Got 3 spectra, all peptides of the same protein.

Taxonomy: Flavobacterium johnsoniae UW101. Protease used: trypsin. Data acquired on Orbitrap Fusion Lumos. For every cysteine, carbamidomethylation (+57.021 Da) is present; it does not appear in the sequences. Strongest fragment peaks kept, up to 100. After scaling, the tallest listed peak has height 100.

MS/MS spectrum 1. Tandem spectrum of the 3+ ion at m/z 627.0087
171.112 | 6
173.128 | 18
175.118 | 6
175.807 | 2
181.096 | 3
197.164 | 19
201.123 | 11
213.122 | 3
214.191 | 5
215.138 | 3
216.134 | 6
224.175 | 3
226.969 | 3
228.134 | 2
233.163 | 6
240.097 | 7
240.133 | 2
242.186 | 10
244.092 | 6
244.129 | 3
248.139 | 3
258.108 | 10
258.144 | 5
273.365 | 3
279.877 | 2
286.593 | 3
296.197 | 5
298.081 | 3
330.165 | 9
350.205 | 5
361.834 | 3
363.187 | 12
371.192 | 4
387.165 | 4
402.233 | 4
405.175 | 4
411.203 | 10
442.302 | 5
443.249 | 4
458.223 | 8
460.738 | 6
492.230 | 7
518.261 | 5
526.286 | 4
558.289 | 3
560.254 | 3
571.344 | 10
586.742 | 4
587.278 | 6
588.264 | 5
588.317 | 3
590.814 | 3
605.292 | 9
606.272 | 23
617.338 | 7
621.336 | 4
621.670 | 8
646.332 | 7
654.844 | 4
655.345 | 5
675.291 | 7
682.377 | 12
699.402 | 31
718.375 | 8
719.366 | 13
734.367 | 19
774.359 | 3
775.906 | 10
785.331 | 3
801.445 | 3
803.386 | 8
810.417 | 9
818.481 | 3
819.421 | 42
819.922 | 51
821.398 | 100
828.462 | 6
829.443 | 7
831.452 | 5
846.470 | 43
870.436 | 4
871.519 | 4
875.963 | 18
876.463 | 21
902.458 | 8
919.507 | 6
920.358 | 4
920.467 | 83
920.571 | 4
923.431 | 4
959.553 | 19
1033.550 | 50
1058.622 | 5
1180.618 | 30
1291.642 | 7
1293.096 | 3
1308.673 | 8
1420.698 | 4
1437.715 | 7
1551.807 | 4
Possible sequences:
1. KISLEQFLVSKNESEK, 99%
Fragment ions:
- y3, 363.187
- y4, 492.230
- y5, 606.272
- y6, 734.367
- y7, 821.398
- y7^2, 411.203
- y8, 920.467
- y8^2, 460.738
- y9, 1033.550
- y10, 1180.618
- y10^2, 590.814
- y11, 1308.673
- y11^2, 654.844
- y12, 1437.715
- y12^2, 719.366
- y13^2, 775.906
- y14^2, 819.421
- y15^2, 875.963
- b2, 242.186
- b4, 442.302
- b5, 571.344
- b6, 699.402
- b6^2, 350.205
- b7, 846.470
- b8, 959.553
- b9, 1058.622
- y2-H2O, 258.144
- y5-H2O, 588.264
- y7-H2O, 803.386
- y8-H2O, 902.458
- y11-NH3, 1291.642
- y11-NH3^2, 646.332
- y12-NH3, 1420.698
- y14-H2O^2, 810.417
- b2-H2O, 224.175
- b6-NH3, 682.377
- b7-H2O, 828.462
- b7-NH3, 829.443
- a2, 214.191
- a7, 818.481
- prec-NH3^3, 621.336
- int. IS-CO, 173.128
- int. IS, 201.123
- int. SK, 216.134
- int. EQ-H2O, 240.097
- int. NE, 244.092
- int. EQ, 258.108
- int. SLE, 330.165
- int. LEQ, 371.192
- int. EQF-H2O, 387.165
- int. EQF, 405.175
- int. ISLE, 443.249
- int. SLEQ, 458.223
- int. LEQF, 518.261
- prec-NH3^3+i, 621.670
- y11^2+i, 655.345
- y14^2+i, 819.922
- y15^2+i, 876.463

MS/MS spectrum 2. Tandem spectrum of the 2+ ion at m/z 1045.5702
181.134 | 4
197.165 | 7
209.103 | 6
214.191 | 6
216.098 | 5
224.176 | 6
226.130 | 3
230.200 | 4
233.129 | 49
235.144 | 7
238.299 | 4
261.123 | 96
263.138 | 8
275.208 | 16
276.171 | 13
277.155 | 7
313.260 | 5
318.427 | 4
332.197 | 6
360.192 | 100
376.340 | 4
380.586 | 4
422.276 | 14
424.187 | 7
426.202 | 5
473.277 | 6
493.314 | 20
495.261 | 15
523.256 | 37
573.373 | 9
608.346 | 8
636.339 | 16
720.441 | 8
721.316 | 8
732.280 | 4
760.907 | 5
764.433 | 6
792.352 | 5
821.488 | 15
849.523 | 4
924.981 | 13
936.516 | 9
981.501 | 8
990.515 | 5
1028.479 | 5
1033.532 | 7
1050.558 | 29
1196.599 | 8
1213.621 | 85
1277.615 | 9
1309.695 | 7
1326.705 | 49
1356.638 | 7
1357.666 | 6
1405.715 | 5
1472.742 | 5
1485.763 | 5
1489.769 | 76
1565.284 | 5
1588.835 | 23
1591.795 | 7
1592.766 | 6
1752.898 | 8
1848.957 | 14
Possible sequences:
1. KLPYVYIYNDTNLAFKK, 99%
Fragment ions:
- y2, 275.208
- y3, 422.276
- y4, 493.314
- y6, 720.441
- y7, 821.488
- y8, 936.516
- y9, 1050.558
- y10, 1213.621
- y11, 1326.705
- y12, 1489.769
- y13, 1588.835
- y15, 1848.957
- y15^2, 924.981
- b6, 764.433
- y9-NH3, 1033.532
- y10-NH3, 1196.599
- y12-NH3, 1472.742
- b2-H2O, 224.176
- a2, 214.191
- int. TN, 216.098
- int. PY-CO, 233.129
- int. YV-CO, 235.144
- int. PY, 261.123
- int. YV, 263.138
- int. FK, 276.171
- int. YI, 277.155
- int. LAF, 332.197
- int. PYV, 360.192
- int. YVY, 426.202
- int. LPYV, 473.277
- int. PYVY, 523.256
- int. PYVYI, 636.339

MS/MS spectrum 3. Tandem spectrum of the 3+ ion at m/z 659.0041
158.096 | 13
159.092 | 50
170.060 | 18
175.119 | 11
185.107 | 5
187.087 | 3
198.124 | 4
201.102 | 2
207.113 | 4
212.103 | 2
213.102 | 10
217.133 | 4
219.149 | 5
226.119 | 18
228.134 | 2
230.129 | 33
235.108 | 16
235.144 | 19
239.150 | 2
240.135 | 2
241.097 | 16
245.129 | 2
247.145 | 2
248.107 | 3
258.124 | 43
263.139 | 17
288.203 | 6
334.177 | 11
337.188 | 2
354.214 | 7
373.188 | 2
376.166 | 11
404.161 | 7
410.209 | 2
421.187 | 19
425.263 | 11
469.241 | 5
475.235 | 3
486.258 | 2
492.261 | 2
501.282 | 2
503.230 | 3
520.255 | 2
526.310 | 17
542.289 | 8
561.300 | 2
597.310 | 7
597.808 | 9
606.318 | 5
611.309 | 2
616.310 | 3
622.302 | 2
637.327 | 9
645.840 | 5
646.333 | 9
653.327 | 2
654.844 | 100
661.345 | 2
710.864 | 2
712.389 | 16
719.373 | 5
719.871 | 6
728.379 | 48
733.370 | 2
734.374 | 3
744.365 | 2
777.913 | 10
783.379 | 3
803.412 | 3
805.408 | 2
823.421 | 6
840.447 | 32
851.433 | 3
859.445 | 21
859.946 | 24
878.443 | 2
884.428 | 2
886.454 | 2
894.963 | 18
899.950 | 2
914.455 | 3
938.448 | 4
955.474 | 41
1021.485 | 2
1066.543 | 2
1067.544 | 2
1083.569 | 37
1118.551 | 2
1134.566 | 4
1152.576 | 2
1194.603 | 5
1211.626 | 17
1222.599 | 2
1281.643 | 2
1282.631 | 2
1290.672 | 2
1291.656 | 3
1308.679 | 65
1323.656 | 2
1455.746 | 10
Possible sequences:
1. WAYVFPQKDQWTHLR, 99%
Fragment ions:
- y1, 175.119
- y2, 288.203
- y3, 425.263
- y4, 526.310
- y5, 712.389
- y6, 840.447
- y7, 955.474
- y8, 1083.569
- y8^2, 542.289
- y9, 1211.626
- y9^2, 606.318
- y10, 1308.679
- y10^2, 654.844
- y11, 1455.746
- y11^2, 728.379
- y12^2, 777.913
- y13^2, 859.445
- y14^2, 894.963
- b2, 258.124
- b3, 421.187
- b4, 520.255
- y6-NH3, 823.421
- y7-NH3, 938.448
- y7-H2O^2, 469.241
- y8-NH3, 1066.543
- y9-NH3, 1194.603
- y9-H2O^2, 597.310
- y9-NH3^2, 597.808
- y10-H2O, 1290.672
- y10-NH3, 1291.656
- y10-H2O^2, 645.840
- y10-NH3^2, 646.333
- y11-H2O^2, 719.373
- y11-NH3^2, 719.871
- y14-NH3^2, 886.454
- a2, 230.129
- a4, 492.261
- prec-NH3^3, 653.327
- int. PQ-CO, 198.124
- int. AY-CO, 207.113
- int. FP-CO, 217.133
- int. VF-CO, 219.149
- int. PQ, 226.119
- int. AY, 235.108
- int. YV-CO, 235.144
- int. FP, 245.129
- int. VF, 247.145
- int. YV, 263.139
- int. AYV, 334.177
- int. PQK, 354.214
- int. FPQ, 373.188
- int. YVF, 410.209
- int. FPQK, 501.282
- int. PQKDQW, 783.379
- immonium W, 159.092
- y13^2+i, 859.946
- y8-NH3+i, 1067.544

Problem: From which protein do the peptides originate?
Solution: Hypothetical lipoprotein (Fjoh_1393, A5FK44).

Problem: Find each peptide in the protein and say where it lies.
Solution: WAYVFPQKDQWTHLR (227-241), KLPYVYIYNDTNLAFKK (382-398), KISLEQFLVSKNESEK (399-414).

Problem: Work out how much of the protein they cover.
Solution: The sequence coverage is 48 of 456 residues, equal to 11%.